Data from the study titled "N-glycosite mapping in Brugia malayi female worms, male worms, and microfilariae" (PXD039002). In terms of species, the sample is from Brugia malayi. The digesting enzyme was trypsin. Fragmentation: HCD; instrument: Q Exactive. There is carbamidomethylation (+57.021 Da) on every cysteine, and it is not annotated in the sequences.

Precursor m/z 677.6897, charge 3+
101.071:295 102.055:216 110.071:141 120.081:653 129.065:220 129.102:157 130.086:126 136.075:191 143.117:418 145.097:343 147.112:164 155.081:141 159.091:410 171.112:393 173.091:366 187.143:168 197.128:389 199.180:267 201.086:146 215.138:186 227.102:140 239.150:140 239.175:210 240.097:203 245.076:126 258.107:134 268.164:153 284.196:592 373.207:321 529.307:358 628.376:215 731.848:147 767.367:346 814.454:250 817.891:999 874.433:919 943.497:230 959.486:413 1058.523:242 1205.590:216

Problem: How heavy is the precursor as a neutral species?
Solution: Using (m/z − 1.00728) × 3, the mass is 2030.047 Da.

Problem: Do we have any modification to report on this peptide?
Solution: Negative.

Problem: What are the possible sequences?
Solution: LGILTAEQFDEWVRPEK
ID confidence: almost certain, 99%
Runners-up: none found

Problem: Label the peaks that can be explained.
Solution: 101.07: imm(Q), 102.06: imm(E), 120.08: imm(F), 129.10: y(1)-H2O, 130.09: y(1)-NH3, 143.12: a(2), 145.10: internal-TA-CO, 147.11: y(1), 155.08: internal-TA-H2O, 159.09: imm(W), 171.11: b(2), 173.09: internal-TA, 187.14: internal-LT-CO, 197.13: internal-LT-H2O, 201.09: internal-AE, 215.14: internal-LT, 227.10: internal-PE, 240.10: internal-EQ-H2O, 245.08: internal-DE, 258.11: internal-EQ, 284.20: b(3), 373.21: y(3), 529.31: y(4), 628.38: y(5), 731.85: y(11)(2+), 767.37: y(12)(2+), 814.45: y(6), 817.89: y(13)(2+), 874.43: y(14)(2+), 943.50: y(7), 959.49: y(16)(2+), 1058.52: y(8), 1205.59: y(9)

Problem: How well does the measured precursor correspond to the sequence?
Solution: Calculated m/z: 677.6897; error: 0.0 ppm.